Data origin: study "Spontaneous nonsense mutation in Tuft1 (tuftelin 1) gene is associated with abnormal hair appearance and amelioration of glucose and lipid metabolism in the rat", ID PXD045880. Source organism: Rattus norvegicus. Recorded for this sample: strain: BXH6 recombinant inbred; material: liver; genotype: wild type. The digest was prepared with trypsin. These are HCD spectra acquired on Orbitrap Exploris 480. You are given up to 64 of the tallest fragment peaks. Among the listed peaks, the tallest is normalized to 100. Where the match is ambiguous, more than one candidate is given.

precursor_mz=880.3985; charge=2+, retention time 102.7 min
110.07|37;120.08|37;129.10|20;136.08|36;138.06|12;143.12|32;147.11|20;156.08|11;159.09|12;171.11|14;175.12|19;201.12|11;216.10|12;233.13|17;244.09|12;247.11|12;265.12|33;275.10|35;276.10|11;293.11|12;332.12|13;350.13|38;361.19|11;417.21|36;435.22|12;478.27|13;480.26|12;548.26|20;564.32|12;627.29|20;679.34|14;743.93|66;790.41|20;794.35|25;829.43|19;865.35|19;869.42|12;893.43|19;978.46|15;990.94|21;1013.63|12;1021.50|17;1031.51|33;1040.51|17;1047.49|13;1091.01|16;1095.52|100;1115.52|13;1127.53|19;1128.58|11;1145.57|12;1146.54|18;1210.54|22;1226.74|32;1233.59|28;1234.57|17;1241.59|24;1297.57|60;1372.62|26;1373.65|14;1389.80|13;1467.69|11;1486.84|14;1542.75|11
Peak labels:
147.11  y1 +K
480.26  y3 +WF
627.29  y4 +M[+15.9949]
869.42  y6 +EI
1095.52  y8 +PE
548.26  y8 2+
1210.54  y9 +D
1297.57  y10 +S
1467.69  y12 +GI
293.11  b2 +EY
350.13  b3 +G
129.10  y1-H2O
1031.51  y8-CH4SO
1146.54  y9-CH4SO
275.10  b2-H2O
332.12  b3-H2O
265.12  a2
120.08  F immonium
136.08  Y immonium
159.09  W immonium
Top candidate: EYGISDPEEIM[+15.9949]WFK (confidence 0.99)
Mods: oxidation on M11
Molecular formula: C81H114N16O26S
Share of listed intensity explained: 41%
Bonds covered: 9 of 13
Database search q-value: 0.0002
Protein: Peroxisomal acyl-coenzyme A oxidase 1 (Acox1, P07872)
Protein positions: 76-89
Organism: Rattus norvegicus